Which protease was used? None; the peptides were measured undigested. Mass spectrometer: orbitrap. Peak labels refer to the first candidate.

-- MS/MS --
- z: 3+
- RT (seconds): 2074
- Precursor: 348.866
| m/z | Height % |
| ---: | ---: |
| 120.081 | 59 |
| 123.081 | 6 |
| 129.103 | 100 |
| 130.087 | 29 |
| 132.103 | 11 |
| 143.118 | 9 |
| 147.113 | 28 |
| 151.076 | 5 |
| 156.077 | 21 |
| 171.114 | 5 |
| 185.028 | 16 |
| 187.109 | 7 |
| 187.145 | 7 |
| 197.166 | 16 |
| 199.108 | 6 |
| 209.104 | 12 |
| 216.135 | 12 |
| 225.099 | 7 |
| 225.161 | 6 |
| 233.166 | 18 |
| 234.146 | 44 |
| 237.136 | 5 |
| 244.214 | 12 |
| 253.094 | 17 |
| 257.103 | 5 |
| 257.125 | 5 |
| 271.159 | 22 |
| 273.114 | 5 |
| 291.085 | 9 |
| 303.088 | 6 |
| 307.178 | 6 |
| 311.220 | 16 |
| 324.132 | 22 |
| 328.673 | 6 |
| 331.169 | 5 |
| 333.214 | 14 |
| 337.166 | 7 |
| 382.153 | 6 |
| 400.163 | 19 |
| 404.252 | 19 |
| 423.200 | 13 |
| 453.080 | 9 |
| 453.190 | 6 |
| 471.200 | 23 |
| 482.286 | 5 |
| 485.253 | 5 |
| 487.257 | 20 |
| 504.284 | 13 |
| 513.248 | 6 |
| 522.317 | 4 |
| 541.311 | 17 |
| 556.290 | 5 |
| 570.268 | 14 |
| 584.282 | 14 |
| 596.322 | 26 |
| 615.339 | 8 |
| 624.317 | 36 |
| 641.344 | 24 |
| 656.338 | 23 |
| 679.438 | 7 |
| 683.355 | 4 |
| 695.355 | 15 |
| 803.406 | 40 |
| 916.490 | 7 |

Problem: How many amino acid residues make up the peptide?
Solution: It has 9 residues.

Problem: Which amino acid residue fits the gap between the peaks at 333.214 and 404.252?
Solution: Observed difference: 71.038. Matching residue: alanine (A). Residue mass: 71.037.

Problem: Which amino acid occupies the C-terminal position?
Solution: K, lysine.

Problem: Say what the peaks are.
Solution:
y1 +K 147.113
y2 +S 234.146
y3 +V 333.214
y4 +A 404.252
y5 +H 541.311
y5^2+ 271.159
y6 +D 656.338
y6^2+ 328.673
y7 +F 803.406
y8 +L 916.490
b4 504.284
b5 +H 641.344
y1-18 129.103
y1-17 130.087
y2-18 216.135
b2-17 225.161
b4-17 487.257
b5-17 624.317
b6-17 695.355
AV-28 internal 143.118
AV internal 171.114
VS internal 187.109
HA internal 209.104
DH-28 internal 225.099
DH internal 253.094
DHA internal 324.132
FDH internal 400.163
DHAV internal 423.200
FDHA internal 471.200
LFDH internal 513.248
F immonium 120.081

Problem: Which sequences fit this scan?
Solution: {"KLFDHAVSK": 0.99}

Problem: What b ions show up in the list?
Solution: b4 and b5.

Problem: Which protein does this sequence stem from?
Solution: Long-chain-fatty-acid--CoA ligase 4 (ACSL4, O60488), residues 81 to 89.

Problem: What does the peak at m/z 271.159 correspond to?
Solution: m/z 271.159 is identified as y5^2+, representing the last 5 residues (HAVSK), charge 2+.

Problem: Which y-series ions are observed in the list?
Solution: y1, y2, y3, y4, y5, y6, y7 and y8.